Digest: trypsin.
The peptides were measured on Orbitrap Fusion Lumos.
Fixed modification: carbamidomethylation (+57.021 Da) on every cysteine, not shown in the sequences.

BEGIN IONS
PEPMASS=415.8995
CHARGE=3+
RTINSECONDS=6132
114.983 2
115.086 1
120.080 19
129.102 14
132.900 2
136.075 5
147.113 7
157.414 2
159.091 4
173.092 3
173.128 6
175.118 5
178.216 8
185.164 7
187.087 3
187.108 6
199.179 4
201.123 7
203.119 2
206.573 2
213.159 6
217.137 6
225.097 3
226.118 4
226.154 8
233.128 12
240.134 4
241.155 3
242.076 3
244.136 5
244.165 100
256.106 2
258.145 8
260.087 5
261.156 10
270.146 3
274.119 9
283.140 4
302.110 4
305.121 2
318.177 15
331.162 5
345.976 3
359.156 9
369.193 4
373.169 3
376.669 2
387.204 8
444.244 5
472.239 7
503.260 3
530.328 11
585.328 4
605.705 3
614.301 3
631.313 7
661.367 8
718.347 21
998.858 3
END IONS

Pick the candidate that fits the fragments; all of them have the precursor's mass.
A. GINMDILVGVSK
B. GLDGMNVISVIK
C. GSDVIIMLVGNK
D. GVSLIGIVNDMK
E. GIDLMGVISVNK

C = GSDVIIMLVGNK. The b and y ion matches total 1 for A, 1 for B, 9 for C, 1 for D and 2 for E.

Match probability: 0.99
What each peak is: 129.102 [y1-H2O], 147.113 [y1], 242.076 [b3-H2O], 260.087 [b3], 261.156 [y2], 318.177 [y3], 331.162 [a4], 359.156 [b4], 444.244 [a5], 472.239 [b5], 530.328 [y5], 585.328 [b6], 661.367 [y6]